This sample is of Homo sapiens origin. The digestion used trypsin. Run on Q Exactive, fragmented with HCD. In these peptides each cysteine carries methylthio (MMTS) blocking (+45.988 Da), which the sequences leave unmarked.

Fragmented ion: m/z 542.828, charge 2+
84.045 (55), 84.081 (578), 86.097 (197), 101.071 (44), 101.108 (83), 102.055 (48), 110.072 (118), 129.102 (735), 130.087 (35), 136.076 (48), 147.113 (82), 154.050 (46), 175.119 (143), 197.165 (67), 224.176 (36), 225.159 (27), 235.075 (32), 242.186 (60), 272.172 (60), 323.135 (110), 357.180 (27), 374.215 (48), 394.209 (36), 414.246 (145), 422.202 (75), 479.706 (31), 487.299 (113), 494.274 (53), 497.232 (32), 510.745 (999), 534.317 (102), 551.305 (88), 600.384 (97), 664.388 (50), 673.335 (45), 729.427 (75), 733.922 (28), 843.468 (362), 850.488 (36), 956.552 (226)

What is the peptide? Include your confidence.
1. KLNEILQAR - confident, 99%

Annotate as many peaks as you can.
84.045 → imm(E-H2O)
84.081 → imm(K-NH3)
86.097 → imm(L/I)
101.071 → imm(Q)
101.108 → a1
102.055 → imm(E)
175.119 → y1
224.176 → b2-H2O
225.159 → b2-NH3
242.186 → b2
357.180 → internal LNE
374.215 → y3
487.299 → y4
534.317 → parent-NH3++
600.384 → y5
729.427 → y6
843.468 → y7
956.552 → y8

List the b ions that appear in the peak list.
b2.

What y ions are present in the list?
y1, y3, y4, y5, y6, y7 and y8.

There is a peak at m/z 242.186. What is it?
Ion: b2. m/z: 242.186. Corresponds to the first 2 residues (KL), charge 1+.